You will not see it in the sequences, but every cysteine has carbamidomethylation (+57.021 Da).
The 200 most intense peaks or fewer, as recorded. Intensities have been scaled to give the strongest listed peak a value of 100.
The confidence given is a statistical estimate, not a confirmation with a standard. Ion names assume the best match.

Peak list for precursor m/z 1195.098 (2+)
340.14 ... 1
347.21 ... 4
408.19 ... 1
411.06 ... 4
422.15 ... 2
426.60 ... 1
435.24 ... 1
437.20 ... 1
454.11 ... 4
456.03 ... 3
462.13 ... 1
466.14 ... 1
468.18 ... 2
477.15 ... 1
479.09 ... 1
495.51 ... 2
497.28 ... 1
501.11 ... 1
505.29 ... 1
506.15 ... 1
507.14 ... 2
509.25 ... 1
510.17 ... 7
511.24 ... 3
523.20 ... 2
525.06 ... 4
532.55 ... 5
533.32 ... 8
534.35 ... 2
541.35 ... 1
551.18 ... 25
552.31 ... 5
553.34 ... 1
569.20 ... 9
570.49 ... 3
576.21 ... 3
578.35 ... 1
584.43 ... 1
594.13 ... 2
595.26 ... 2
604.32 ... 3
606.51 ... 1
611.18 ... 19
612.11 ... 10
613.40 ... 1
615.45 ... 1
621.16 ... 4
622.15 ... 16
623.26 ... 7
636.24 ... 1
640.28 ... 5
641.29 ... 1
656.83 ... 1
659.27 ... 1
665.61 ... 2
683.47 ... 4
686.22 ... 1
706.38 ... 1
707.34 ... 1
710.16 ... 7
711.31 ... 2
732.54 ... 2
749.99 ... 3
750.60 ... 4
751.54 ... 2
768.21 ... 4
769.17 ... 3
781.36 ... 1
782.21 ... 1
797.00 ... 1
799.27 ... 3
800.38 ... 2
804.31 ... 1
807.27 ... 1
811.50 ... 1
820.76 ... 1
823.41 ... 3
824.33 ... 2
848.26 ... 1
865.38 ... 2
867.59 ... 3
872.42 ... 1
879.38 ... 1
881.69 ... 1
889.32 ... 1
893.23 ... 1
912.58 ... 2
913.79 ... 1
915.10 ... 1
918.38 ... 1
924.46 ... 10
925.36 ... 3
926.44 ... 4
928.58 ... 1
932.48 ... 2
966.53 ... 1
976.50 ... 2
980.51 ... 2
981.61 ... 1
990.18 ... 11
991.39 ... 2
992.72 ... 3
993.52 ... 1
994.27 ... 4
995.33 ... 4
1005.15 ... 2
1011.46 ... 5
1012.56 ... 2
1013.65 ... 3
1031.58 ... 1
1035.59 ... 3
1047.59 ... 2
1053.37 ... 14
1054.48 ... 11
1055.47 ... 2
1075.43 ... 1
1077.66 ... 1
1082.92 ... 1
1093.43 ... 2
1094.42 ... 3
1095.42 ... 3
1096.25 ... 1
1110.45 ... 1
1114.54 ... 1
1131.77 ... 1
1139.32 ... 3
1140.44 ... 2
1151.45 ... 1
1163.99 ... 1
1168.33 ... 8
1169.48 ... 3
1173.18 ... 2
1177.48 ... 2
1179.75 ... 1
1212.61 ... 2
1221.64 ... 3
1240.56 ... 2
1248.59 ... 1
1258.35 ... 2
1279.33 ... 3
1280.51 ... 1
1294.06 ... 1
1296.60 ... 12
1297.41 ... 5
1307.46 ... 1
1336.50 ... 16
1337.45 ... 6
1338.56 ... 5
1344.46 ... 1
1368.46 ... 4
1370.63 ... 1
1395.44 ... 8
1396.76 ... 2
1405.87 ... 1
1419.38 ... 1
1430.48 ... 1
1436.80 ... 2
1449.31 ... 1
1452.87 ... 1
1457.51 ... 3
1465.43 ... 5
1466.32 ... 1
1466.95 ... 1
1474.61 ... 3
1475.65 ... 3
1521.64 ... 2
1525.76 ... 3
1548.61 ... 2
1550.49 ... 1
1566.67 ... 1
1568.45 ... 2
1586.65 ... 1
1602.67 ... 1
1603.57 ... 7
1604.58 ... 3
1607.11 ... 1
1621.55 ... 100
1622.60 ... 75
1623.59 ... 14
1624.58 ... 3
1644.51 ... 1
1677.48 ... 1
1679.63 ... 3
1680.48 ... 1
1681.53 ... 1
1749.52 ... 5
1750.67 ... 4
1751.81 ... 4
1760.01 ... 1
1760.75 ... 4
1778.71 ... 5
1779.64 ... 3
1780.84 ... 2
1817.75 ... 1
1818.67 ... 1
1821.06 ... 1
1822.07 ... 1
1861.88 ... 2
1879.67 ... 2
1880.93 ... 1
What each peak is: 347.21 -> y3 | 510.17 -> y4 | 611.18 -> y5 | 710.16 -> y6 | 823.41 -> y7 | 924.46 -> y8 | 1053.37 -> y9 | 1168.33 -> y10 | 1296.60 -> y11 | 1395.44 -> y12 | 1621.55 -> y14 | 990.18 -> y18++ | 411.06 -> b4 | 468.18 -> b5 | 569.20 -> b6 | 640.28 -> b7 | 768.21 -> b8 | 994.27 -> b10 | 1093.43 -> b11 | 1221.64 -> b12 | 1336.50 -> b13 | 1465.43 -> b14 | 1679.63 -> b16 | 1778.71 -> b17 | 1879.67 -> b18 | 594.13 -> y5-NH3 | 1603.57 -> y14-H2O | 551.18 -> b6-H2O | 622.15 -> b7-H2O | 1548.61 -> b15-H2O | 1760.75 -> b17-H2O | 1861.88 -> b18-H2O | 511.24 -> y4 isotope | 552.31 -> b6-H2O isotope | 641.29 -> b7 isotope | 711.31 -> y6 isotope | 824.33 -> y7 isotope | 925.36 -> y8 isotope | 1054.48 -> y9 isotope | 1169.48 -> y10 isotope | 1297.41 -> y11 isotope | 1337.45 -> b13 isotope | 1466.32 -> b14 isotope | 1622.60 -> y14 isotope | 1680.48 -> b16 isotope | 1779.64 -> b17 isotope
Matches:
1) [Gln->pyro-Glu]-QLADGTAKPEVQDETLVTYAEK (very high)
Formula: C104H165N25O39; Backbone bonds with an ion: 15 of 21; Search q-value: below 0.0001

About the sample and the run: This one is from Escherichia coli. Conditions of this sample: material: cells. Digestion of the proteins employed trypsin. Note that the data were acquired on LTQ Orbitrap Elite with CID fragmentation. Low-resolution MS/MS; allow 0.5 m/z on fragment masses.